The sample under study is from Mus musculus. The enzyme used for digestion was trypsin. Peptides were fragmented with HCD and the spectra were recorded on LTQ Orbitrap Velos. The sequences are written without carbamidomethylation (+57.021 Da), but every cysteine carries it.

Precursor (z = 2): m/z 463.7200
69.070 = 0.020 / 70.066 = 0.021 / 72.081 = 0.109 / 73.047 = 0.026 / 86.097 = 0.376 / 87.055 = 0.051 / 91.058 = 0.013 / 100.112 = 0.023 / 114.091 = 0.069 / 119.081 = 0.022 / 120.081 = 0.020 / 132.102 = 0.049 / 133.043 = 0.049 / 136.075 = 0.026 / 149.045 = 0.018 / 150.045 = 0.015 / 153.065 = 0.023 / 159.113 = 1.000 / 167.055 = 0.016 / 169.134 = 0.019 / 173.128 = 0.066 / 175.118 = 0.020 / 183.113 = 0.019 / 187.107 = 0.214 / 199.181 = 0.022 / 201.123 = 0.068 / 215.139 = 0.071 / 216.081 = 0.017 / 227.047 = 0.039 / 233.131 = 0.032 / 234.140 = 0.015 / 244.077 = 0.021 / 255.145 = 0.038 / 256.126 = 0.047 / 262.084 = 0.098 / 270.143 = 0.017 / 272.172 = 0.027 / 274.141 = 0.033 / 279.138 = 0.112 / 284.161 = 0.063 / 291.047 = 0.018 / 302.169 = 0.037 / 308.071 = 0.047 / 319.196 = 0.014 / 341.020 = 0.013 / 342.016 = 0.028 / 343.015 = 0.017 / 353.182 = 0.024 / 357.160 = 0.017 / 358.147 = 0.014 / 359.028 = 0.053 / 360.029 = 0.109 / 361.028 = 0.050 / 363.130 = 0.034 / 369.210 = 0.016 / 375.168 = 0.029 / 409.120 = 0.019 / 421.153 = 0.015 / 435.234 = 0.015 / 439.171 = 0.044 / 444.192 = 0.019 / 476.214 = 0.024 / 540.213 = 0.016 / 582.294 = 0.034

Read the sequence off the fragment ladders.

The precursor at m/z 463.7200, charge 2+, has a neutral mass of 925.425 Da.

y-ion ladder, read starting at the C-terminus, from H2O plus a proton (19.018):
y1 132.102: +113.084 = L/I
y2 279.138: +147.036 = M(+15.99)
y3 439.171: +160.033 = C(+57.02)
y4 540.213: +101.042 = T
Delta (MH+ - last y): 386.22 = a gap (residues unknown)

b ladder as read from the N-terminus, with a proton (1.007) as the base:
b2 187.107: +186.100 = tentatively S + V, order unknown
b3 274.141: +87.034 = S

From b 274.141, y 540.213 and the neutral mass: 113.09 = L/I

That gives <gap 186.100>SLTCM[+15.9949]L; these steps do not settle the rest. L is written for L/I.

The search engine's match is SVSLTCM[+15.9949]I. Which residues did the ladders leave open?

186.100: SV, 186.100 by calculation
Calculated mass 925.425 Da; observed 925.425 Da.

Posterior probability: 0.99
Annotated peaks: 72.081 (imm. V), 86.097 (imm. L/I), 114.091 (y1-H2O), 132.102 (y1), 133.043 (imm. C(cam)), 159.113 (a2), 173.128 (int(SL-CO)), 183.113 (int(SL-H2O)), 187.107 (b2), 201.123 (int(SL)), 215.139 (y2-CH4SO), 244.077 (int(TC-H2O)), 256.126 (b3-H2O), 262.084 (int(TC)), 274.141 (b3), 279.138 (y2), 284.161 (int(SLT-H2O)), 302.169 (int(SLT)), 308.071 (int(CM[+15.9949])), 369.210 (b4-H2O), 375.168 (y3-CH4SO), 409.120 (int(TCM[+15.9949])), 439.171 (y3), 476.214 (y4-CH4SO), 540.213 (y4)